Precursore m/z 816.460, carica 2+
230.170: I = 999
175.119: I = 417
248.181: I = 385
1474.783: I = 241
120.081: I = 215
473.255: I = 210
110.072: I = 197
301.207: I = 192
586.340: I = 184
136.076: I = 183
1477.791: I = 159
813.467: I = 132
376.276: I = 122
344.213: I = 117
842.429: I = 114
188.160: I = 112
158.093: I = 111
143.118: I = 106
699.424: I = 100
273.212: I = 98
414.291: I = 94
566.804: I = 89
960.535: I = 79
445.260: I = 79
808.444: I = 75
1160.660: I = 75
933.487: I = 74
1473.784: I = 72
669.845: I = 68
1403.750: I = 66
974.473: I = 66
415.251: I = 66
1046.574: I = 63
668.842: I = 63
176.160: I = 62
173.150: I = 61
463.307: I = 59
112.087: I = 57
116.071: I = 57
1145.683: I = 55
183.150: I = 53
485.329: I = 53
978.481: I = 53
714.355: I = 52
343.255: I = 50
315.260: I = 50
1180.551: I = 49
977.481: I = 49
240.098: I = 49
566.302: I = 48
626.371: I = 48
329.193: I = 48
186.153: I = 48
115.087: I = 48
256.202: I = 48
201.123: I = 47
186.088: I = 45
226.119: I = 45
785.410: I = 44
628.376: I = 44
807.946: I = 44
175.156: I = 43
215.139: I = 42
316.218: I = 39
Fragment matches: 175.119 y1, 933.487 y7, 1046.574 y8, 344.213 b1, 473.255 b2, 586.340 b3, 699.424 b4, 813.467 b5, 960.535 b6, 158.093 y1-NH3, 316.218 a1, 445.260 a2, 807.946 precursor-NH3++, 112.087 imm(R-NH3), 120.081 imm(F), 230.170 tag ion, 808.444 precursor-NH3++ iso1
Peptide matches:
* [TMT6plex]-NELINFLQQQR | firm
Elemental formula: C69[13C]4H119N20[15N]O21; Calculated mass: 1630.8994 Da; Matched intensity: 43%; Bond coverage: 7 of 10; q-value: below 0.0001; Protein match: Nitrate import ATP-binding protein NrtC (nrtC, P38045); Protein's organism: Synechococcus elongatus; Precursor neutral mass: 1630.905 Da; Order not fixed by the main ion series: L7-Q10

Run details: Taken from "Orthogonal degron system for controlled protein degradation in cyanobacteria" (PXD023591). Organism(s): Synechococcus elongatus PCC 7942 = FACHB-805. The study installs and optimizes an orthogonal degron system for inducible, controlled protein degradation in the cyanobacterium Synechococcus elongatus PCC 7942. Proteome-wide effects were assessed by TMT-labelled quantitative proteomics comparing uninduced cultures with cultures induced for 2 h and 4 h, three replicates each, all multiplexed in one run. Sample conditions: strain: PCC 7942; method: TMT labelling, nanoLC-MS/MS Q Exactive HF-X, HCD DDA; mixed conditions: uninduced, 2 h induced, 4 h induced degron system (3 replicates each). The protease here was trypsin.